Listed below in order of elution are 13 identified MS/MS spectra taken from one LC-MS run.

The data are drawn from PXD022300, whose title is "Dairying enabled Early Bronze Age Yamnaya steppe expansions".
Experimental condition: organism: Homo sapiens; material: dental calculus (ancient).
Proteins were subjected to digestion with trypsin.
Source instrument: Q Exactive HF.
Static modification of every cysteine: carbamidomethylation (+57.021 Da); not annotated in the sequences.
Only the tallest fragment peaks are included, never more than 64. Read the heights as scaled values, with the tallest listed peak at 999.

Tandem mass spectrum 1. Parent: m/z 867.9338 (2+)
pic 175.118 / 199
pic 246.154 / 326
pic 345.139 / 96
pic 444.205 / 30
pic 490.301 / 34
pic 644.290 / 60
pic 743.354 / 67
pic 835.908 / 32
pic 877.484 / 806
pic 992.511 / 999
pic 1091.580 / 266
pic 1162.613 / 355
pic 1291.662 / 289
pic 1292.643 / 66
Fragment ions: 877.484 -> y8 | 992.511 -> y9 +D | 1091.580 -> y10 +V | 1162.613 -> y11 +A | 1291.662 -> y12 +E | 345.139 -> b4 | 444.205 -> b5 +V | 644.290 -> b7 +EA | 743.354 -> b8 +V
Hits:
1. ASGEVEAVDGVTGRYPK (very likely, 90%)
Modified residues: none
Backbone bonds with an ion: 6 of 16
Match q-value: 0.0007

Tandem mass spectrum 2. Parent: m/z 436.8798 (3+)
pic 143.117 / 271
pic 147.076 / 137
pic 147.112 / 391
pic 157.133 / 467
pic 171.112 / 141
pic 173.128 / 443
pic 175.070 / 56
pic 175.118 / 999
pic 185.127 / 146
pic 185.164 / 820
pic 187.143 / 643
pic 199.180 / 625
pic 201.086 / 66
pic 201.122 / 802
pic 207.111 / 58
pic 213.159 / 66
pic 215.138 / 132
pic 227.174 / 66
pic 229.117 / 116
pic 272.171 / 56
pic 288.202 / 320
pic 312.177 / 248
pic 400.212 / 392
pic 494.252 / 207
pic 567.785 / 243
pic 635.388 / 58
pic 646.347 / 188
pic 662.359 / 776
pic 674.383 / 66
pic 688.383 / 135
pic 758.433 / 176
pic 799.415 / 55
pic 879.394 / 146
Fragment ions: 175.118 -> y1 +R | 272.171 -> y2 +P | 662.359 -> y6 | 799.415 -> y7 +H | 400.212 -> y7++ | 494.252 -> y9++ +TS | 567.785 -> y10++ +F | 175.070 -> b2 +SS | 147.076 -> a2
Hits:
1. SSFTSHGFVSPR (very likely, 90%)
Modified residues: none
Backbone bonds with an ion: 6 of 11
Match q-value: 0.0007

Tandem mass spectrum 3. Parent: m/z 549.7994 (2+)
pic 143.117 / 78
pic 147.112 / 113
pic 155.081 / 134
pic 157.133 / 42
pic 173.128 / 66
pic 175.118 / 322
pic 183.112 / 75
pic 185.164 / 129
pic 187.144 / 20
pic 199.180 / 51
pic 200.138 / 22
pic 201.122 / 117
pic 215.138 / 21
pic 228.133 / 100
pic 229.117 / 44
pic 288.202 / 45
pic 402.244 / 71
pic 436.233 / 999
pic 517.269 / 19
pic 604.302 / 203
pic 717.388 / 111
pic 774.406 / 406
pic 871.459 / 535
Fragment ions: 175.118 -> y1 +R | 288.202 -> y2 +I | 402.244 -> y3 +N | 517.269 -> y4 +D | 604.302 -> y5 +S | 717.388 -> y6 +L | 774.406 -> y7 +G | 871.459 -> y8 +P | 436.233 -> y8++ | 228.133 -> b3 +AGV | 200.138 -> a3 | 155.081 -> int PG | 173.128 -> int LS-CO | 183.112 -> int LS-H2O | 201.122 -> int LS
Hits:
1. AGVPGLSDNIR (near certain, 99%)
Modified residues: none
Backbone bonds with an ion: 8 of 10
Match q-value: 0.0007

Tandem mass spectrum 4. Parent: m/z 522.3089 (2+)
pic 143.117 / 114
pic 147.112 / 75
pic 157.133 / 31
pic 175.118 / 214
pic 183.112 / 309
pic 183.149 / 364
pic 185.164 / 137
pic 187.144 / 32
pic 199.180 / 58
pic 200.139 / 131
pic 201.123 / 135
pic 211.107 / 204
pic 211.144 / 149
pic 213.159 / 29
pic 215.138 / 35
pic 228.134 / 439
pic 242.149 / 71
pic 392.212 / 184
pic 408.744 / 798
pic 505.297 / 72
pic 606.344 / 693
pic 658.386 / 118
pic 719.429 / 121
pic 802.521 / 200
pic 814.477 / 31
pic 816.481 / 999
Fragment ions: 147.112 -> y1 +K | 392.212 -> y4 +GTS | 505.297 -> y5 +L | 606.344 -> y6 +T | 719.429 -> y7 +I | 816.481 -> y8 +P | 408.744 -> y8++ | 228.134 -> b2 +LN | 211.107 -> b2-NH3 | 200.139 -> a2 | 183.149 -> int PI-CO | 187.144 -> int IT-CO | 211.144 -> int PI | 215.138 -> int IT
Hits:
1. LNPITLGTSK (near certain, 99%)
Modified residues: none
Backbone bonds with an ion: 6 of 9
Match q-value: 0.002

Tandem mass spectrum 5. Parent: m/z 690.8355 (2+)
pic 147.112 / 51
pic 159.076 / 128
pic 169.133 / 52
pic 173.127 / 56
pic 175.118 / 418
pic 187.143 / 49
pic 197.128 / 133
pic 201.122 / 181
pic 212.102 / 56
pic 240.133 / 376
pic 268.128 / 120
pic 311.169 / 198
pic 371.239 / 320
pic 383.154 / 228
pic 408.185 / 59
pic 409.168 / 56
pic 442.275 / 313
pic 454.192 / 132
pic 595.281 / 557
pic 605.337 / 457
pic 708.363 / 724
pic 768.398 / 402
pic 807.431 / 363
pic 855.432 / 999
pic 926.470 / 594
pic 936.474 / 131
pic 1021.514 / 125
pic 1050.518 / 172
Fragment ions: 175.118 -> y1 +R | 595.281 -> y5 | 708.363 -> y6 +L | 807.431 -> y7 +V | 936.474 -> y8 +E | 1050.518 -> y9 +N | 159.076 -> b2 +AS | 212.102 -> b3-H2O
Hits:
1. ASATNEVLGEFSR (very likely, 90%)
Modified residues: none
Backbone bonds with an ion: 7 of 12
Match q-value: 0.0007

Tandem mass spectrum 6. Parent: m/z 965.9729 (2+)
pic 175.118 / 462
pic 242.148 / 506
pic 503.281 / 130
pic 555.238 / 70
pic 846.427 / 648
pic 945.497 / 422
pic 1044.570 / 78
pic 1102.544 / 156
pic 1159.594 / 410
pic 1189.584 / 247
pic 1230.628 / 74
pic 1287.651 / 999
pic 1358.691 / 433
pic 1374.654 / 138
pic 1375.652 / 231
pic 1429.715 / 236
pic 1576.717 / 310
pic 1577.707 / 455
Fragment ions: 175.118 -> y1 +R | 846.427 -> y8 | 945.497 -> y9 +V | 1044.570 -> y10 +V | 1159.594 -> y11 +D | 1230.628 -> y12 +A | 1287.651 -> y13 +G | 1358.691 -> y14 +A | 1429.715 -> y15 +A | 555.238 -> b6-H2O
Hits:
1. ATEAEAAGADVVGSDDLIAR (very likely, 90%)
Modified residues: none
Backbone bonds with an ion: 9 of 19
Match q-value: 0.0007

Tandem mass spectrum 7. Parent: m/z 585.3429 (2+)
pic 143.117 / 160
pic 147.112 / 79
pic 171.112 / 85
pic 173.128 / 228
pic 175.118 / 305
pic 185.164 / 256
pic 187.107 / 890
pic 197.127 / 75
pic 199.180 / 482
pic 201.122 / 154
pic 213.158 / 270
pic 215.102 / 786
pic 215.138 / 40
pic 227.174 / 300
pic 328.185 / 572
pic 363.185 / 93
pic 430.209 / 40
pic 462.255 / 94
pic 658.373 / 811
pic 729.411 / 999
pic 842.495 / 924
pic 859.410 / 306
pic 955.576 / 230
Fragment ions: 147.112 -> y1 +K | 363.185 -> y3 +SE | 462.255 -> y4 +V | 658.373 -> y6 +PV | 729.411 -> y7 +A | 842.495 -> y8 +I | 955.576 -> y9 +I | 215.102 -> b2 +DV | 328.185 -> b3 +I | 187.107 -> a2 | 185.164 -> int VI-CO | 197.127 -> int PV | 199.180 -> int II-CO | 213.158 -> int VI | 227.174 -> int II
Hits:
1. DVIIAPVVSEK (near certain, 99%)
Modified residues: none
Backbone bonds with an ion: 7 of 10
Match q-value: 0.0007

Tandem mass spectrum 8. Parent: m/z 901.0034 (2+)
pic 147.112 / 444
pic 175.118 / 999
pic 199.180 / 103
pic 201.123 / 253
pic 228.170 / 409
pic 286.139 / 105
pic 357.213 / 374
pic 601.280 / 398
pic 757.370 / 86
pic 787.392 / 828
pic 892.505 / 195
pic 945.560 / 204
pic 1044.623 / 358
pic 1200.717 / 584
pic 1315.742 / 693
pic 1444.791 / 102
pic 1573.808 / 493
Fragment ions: 147.112 -> y1 +K | 945.560 -> y9 | 1044.623 -> y10 +V | 1200.717 -> y12 +GV | 1315.742 -> y13 +D | 1444.791 -> y14 +E | 228.170 -> b2 +VK | 357.213 -> b3 +E | 601.280 -> b5 +ED | 757.370 -> b7 +GV | 201.123 -> int VT
Hits:
1. VKEEDGVVTGTVIEVVK (very likely, 90%)
Modified residues: none
Backbone bonds with an ion: 7 of 16
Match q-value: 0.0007

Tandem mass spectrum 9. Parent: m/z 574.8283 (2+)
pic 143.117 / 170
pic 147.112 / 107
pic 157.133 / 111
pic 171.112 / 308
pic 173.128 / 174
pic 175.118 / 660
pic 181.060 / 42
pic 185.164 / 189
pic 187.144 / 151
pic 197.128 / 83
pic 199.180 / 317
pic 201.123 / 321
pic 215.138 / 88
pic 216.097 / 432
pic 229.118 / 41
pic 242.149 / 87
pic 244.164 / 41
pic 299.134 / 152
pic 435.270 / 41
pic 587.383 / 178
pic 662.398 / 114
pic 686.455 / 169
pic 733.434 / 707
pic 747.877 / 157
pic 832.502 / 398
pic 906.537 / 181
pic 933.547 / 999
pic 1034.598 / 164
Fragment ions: 175.118 -> y1 +R | 435.270 -> y3 +IF | 662.398 -> y5 +NL | 733.434 -> y6 +A | 832.502 -> y7 +V | 933.547 -> y8 +T | 216.097 -> b2 +SQ | 299.134 -> b3-H2O | 143.117 -> int VA-CO | 171.112 -> int VA | 173.128 -> int TV-CO | 201.123 -> int TV
Hits:
1. SQTVANLIFR (very likely, 90%)
Modified residues: none
Backbone bonds with an ion: 6 of 9
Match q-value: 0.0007

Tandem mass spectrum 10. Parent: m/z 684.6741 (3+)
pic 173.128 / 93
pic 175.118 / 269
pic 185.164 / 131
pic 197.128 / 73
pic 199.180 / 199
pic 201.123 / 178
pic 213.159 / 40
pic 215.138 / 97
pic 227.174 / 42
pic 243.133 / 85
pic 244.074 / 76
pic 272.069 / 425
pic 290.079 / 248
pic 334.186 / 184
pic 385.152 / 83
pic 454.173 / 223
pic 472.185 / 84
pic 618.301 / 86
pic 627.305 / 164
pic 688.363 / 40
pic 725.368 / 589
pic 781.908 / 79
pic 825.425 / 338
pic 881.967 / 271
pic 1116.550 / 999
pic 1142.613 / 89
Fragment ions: 175.118 -> y1 +R | 1116.550 -> y10 | 627.305 -> y11++ +H | 781.908 -> y14++ +LPV | 825.425 -> y15++ +S | 881.967 -> y16++ +L | 290.079 -> b2 +EC | 618.301 -> y11-H2O++ | 272.069 -> b2-H2O | 385.152 -> b3-H2O | 472.185 -> b4-H2O | 173.128 -> int LS-CO | 197.128 -> int PV | 201.123 -> int LS | 215.138 -> int LE-CO | 243.133 -> int LE | 334.186 -> int PVH
Hits:
1. ECLSLPVHPSLSEADLER (very likely, 90%)
Modified residues: only the fixed ones
Backbone bonds with an ion: 6 of 17
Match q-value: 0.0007

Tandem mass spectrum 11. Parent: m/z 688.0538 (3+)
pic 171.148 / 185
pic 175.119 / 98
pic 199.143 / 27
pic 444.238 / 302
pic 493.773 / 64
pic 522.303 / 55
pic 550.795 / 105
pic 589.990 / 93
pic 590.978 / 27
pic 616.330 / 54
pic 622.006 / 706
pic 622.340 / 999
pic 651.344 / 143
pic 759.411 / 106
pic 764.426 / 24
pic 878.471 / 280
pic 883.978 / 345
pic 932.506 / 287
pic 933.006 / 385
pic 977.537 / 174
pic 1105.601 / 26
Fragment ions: 175.119 -> y1 +R | 522.303 -> y4 +YLA | 651.344 -> y5 +E | 764.426 -> y6 +I | 878.471 -> y7 +N | 977.537 -> y8 +V | 1105.601 -> y9 +Q | 883.978 -> y16++ | 932.506 -> y17++ +P | 622.006 -> y17+++ | 199.143 -> b2 +VV | 171.148 -> a2 | 622.340 -> y17+++ M+1 | 933.006 -> y17++ M+1
Hits:
1. VVPPGTGIVHQVNIEYLAR (near certain, 99%)
Modified residues: none
Backbone bonds with an ion: 9 of 18
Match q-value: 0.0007

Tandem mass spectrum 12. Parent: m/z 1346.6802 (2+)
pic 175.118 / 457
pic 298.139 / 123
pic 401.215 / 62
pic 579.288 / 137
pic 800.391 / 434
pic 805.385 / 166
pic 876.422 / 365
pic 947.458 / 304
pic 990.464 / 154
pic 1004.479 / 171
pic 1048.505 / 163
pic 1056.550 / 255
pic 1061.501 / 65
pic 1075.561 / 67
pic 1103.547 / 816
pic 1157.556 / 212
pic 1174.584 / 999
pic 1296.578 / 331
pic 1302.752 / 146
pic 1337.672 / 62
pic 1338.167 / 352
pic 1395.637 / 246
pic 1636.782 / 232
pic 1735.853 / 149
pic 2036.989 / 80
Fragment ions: 175.118 -> y1 +R | 401.215 -> y3 +PE | 1296.578 -> y11 | 1395.637 -> y12 +V | 1636.782 -> y14 +QI | 1735.853 -> y15 +V | 1056.550 -> b10 | 1337.672 -> precursor-H2O++ | 1338.167 -> precursor-NH3++
Hits:
1. ALTEEIGDKVQIVGDDFFVTNPER (very likely, 90%)
Modified residues: none
Backbone bonds with an ion: 6 of 23
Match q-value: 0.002

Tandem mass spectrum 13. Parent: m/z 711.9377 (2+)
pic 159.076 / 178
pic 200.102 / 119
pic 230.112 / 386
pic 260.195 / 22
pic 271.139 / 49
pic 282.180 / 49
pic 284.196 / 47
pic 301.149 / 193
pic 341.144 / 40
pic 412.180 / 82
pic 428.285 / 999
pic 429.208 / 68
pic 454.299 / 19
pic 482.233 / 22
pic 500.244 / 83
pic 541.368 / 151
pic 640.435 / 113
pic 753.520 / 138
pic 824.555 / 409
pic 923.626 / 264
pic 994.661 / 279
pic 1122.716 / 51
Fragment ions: 260.195 -> y2 +LK | 428.285 -> y4 +PA | 541.368 -> y5 +L | 640.435 -> y6 +V | 753.520 -> y7 +L | 824.555 -> y8 +A | 923.626 -> y9 +V | 994.661 -> y10 +A | 1122.716 -> y11 +Q | 159.076 -> b2 +TG | 230.112 -> b3 +A | 301.149 -> b4 +A | 429.208 -> b5 +Q | 500.244 -> b6 +A | 412.180 -> b5-NH3 | 482.233 -> b6-H2O | 200.102 -> int AQ | 271.139 -> int AAQ | 282.180 -> int LPA | 284.196 -> int VAL
Hits:
1. TGAAQAVALVLPALK (near certain, 99%)
Modified residues: none
Backbone bonds with an ion: 11 of 14
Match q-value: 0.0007